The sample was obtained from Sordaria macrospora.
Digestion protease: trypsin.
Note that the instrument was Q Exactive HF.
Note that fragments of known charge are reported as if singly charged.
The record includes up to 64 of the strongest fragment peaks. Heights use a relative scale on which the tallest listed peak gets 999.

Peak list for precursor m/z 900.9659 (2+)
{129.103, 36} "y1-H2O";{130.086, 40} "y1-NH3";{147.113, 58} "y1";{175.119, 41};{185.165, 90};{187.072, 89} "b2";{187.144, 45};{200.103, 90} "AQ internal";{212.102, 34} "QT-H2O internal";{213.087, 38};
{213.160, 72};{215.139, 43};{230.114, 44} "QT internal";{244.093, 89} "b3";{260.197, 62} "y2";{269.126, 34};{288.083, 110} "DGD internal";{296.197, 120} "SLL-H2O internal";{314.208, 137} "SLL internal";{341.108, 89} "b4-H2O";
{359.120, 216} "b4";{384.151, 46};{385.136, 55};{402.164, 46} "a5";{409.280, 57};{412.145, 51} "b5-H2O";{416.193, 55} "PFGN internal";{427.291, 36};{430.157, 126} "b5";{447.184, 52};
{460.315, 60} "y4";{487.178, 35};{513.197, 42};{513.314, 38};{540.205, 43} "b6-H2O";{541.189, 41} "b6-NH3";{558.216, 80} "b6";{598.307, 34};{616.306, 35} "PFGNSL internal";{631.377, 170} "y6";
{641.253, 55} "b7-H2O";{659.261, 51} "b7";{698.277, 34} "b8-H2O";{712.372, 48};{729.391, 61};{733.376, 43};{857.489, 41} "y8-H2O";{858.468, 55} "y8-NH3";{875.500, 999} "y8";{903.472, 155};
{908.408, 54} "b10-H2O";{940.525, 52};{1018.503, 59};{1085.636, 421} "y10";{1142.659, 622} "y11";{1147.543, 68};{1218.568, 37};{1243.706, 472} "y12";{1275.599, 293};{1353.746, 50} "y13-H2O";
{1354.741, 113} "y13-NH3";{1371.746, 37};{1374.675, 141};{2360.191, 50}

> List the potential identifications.
ADGDAQTGPLPFGNSLLK
Confidence: 90%

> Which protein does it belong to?
Aminotransferase class V domain-containing protein (SMACR_07302, A0A8S8ZNT8), residues 14 to 31.